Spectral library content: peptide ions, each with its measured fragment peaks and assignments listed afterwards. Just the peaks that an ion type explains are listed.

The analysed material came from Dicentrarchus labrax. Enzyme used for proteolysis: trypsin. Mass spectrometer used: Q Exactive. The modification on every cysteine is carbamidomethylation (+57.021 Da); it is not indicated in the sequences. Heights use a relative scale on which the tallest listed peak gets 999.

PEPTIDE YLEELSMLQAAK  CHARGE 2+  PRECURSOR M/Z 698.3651
101.071 | 138 immonium Q
102.055 | 69 immonium E
104.053 | 73 immonium M
129.102 | 238 y1-18
130.086 | 108 y1-17
136.076 | 999 immonium Y
147.113 | 154 y1
200.139 | 94 y2-18
201.123 | 82 y2-17
249.159 | 767 a2
277.154 | 230 b2
289.187 | 72 y3
372.177 | 66 internal LEE
406.196 | 75 b3
417.245 | 77 y4
530.329 | 103 y5
535.240 | 66 b4
661.372 | 66 y6
748.399 | 167 y7
861.488 | 161 y8
990.523 | 135 y9
1119.565 | 199 y10
Chance of being right: 0.99

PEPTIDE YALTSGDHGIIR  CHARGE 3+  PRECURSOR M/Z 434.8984
110.072 | 96 immonium H
136.076 | 999 immonium Y
157.134 | 106 internal AL-28
158.092 | 25 y1-17
161.092 | 31 internal TS-28
171.076 | 15 internal TS-18
175.119 | 145 y1
185.129 | 48 internal AL
187.144 | 62 internal LT-28
189.087 | 27 internal TS
197.128 | 31 internal LT-18
207.113 | 349 a2
215.139 | 111 internal LT
235.108 | 130 b2
271.176 | 17 y2-17
288.203 | 108 y2
298.187 | 79 y5(2+)
384.210 | 42 y7(2+)
401.287 | 18 y3
418.722 | 27 y8-18(2+)
427.727 | 130 y8(2+)
458.308 | 166 y4
469.246 | 35 y9-18(2+)
478.251 | 123 y9(2+)
534.793 | 34 y10(2+)
570.311 | 17 y11(2+)
595.367 | 213 y5
710.394 | 21 y6
767.416 | 72 y7
854.446 | 140 y8
955.494 | 88 y9
Chance of being right: 0.99